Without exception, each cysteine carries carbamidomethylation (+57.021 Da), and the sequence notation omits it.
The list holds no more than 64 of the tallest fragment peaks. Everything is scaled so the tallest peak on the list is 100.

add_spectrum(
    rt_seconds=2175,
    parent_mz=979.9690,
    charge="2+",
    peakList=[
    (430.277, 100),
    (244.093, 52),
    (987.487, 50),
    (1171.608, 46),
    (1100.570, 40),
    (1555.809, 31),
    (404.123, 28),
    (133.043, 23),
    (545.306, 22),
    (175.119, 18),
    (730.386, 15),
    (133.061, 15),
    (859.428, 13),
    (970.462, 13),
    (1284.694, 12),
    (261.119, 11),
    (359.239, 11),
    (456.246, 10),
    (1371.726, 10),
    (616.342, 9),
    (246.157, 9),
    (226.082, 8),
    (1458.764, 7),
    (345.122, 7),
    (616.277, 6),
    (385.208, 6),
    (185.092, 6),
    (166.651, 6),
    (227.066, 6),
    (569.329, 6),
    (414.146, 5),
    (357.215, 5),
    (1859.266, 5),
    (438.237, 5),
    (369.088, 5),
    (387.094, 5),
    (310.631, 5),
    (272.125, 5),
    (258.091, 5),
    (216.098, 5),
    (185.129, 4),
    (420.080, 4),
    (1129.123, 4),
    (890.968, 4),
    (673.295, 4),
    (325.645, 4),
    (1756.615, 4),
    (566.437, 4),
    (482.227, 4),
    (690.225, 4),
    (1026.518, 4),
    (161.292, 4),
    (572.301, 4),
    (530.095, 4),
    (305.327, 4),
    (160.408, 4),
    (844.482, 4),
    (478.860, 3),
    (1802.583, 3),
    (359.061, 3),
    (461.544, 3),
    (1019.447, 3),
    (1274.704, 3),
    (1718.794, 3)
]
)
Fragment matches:
- 175.119: y1 +R
- 246.157: y2 +A
- 359.239: y3 +L
- 430.277: y4 +A
- 545.306: y5 +N[Deamidated]
- 616.342: y6 +A
- 730.386: y7 +N
- 859.428: y8 +E
- 987.487: y9 +Q
- 1100.570: y10 +I
- 1171.608: y11 +A
- 1284.694: y12 +L
- 1371.726: y13 +S
- 1458.764: y14 +S
- 1555.809: y15 +P
- 244.093: b2 +DQ
- 404.123: b3 +C
- 970.462: y9-NH3
- 226.082: b2-H2O
- 227.066: b2-NH3
- 387.094: b3-NH3
- 216.098: a2
- 185.092: int(PS)
- 185.129: int(LA)
- 258.091: int(CP)
- 272.125: int(PSS)
- 345.122: int(CPS)
- 385.208: int(PSSL)
- 456.246: int(PSSLA)
- 569.329: int(PSSLAI)
- 133.043: immonium C(cam)
Proposed sequence: DQCPSSLAIQENAN[Deamidated]ALAR
Probability correct: 99%
Formula: C79H131N25O31S | Theoretical neutral mass: 1957.9164 Da | Precursor mass error: +3.6 ppm | Intensity explained: 79% | Bond coverage: 16 of 17

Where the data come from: Sample from Homo sapiens. Sample conditions: clinical group: histologically normal; time: adult; material: kidney; extract: basic reversed-phase peptide fractionation; method: basic reversed-phase fractionation, LTQ Orbitrap Velos; fraction: 20. MS/MS fragmentation: HCD.